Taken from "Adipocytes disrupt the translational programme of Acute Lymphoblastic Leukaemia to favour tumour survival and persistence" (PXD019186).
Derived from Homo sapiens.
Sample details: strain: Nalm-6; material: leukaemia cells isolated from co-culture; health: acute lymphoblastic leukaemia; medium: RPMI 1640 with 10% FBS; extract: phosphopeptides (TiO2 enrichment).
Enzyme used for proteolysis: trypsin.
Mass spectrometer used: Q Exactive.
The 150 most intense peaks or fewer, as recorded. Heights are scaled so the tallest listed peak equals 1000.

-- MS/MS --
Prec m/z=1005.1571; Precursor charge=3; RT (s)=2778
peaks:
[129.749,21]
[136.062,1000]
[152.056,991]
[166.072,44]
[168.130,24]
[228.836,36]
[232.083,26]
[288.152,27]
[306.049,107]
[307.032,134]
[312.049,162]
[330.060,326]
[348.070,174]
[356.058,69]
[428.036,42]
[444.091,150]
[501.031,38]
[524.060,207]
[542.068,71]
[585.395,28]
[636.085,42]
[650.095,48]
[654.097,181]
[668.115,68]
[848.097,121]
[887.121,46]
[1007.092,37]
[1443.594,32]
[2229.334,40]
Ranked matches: no confident match
Precursor neutral mass: 3012.449 Da